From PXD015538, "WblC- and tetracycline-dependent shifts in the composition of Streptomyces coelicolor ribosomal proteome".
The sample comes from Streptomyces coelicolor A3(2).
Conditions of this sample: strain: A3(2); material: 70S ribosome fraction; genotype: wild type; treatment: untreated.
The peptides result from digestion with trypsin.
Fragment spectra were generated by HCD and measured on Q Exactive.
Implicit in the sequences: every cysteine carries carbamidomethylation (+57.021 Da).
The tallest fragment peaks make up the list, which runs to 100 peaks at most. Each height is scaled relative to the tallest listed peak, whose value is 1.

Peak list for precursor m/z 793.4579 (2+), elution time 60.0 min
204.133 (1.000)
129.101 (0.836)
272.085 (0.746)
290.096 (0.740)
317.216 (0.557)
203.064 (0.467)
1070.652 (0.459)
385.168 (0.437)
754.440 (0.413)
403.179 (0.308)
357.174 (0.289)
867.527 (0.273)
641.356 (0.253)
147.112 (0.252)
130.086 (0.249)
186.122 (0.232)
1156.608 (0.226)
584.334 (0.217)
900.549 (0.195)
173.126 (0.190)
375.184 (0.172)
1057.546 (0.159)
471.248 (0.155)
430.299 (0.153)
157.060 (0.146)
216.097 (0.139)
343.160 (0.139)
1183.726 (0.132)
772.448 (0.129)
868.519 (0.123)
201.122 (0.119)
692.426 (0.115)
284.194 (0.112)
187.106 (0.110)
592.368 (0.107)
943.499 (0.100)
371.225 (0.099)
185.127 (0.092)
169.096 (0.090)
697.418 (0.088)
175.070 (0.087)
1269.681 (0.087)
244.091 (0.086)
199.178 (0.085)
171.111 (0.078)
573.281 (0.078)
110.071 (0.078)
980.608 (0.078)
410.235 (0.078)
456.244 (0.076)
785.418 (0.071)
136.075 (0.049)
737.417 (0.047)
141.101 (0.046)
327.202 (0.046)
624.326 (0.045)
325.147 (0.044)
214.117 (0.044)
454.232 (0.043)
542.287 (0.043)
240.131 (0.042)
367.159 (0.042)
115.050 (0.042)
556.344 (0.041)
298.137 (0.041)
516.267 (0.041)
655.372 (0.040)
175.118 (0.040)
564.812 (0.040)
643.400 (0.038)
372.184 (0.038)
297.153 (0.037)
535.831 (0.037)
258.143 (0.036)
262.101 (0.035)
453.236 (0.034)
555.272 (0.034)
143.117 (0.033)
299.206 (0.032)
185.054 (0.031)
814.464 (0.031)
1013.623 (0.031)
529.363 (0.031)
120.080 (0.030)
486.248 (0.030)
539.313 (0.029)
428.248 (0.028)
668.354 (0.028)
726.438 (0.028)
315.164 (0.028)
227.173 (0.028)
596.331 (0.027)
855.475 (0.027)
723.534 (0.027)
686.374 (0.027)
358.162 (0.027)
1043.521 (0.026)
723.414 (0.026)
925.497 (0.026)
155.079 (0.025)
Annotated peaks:
mz,ion
147.112,y1
204.133,y2
317.216,y3
430.299,y4
529.363,y5
643.400,y6
772.448,y7
900.549,y8
1013.623,y9
1070.652,y10
535.831,y10++
1183.726,y11
592.368,y11++
692.426,y13++
203.064,b2
290.096,b3
403.179,b4
516.267,b5
573.281,b6
686.374,b7
814.464,b8
943.499,b9
1057.546,b10
1156.608,b11
1269.681,b12
129.101,y1-H2O
130.086,y1-NH3
186.122,y2-H2O
187.106,y2-NH3
299.206,y3-H2O
754.440,y7-H2O
185.054,b2-H2O
272.085,b3-H2O
385.168,b4-H2O
555.272,b6-H2O
668.354,b7-H2O
925.497,b9-H2O
175.070,a2
262.101,a3
375.184,a4
143.117,internal-IG-CO
171.111,internal-IG
173.126,internal-SL-CO
199.178,internal-LI-CO
201.122,internal-SL
214.117,internal-NV
216.097,internal-EN-CO
227.173,internal-LI
240.131,internal-KE-H2O
244.091,internal-EN
258.143,internal-KE
284.194,internal-LIG
325.147,internal-ENV-H2O
327.202,internal-NVI
343.160,internal-ENV
371.225,internal-LKE
372.184,internal-KEN
428.248,internal-GLKE
456.244,internal-ENVI
Interpretation: SDSLIGLKENVIIGK, probability 0.99
Mods: none | Molecular formula: C70H124N18O23 | Theoretical neutral mass: 1584.9087 Da | Precursor mass error: -4.7 ppm | Bonds covered: 13 of 14 | Protein match: DNA-directed RNA polymerase subunit beta' (rpoC, Q8CJT1) | Protein positions: 1225-1239 | Species: Streptomyces coelicolor | Order not fixed by the main ion series: S1-D2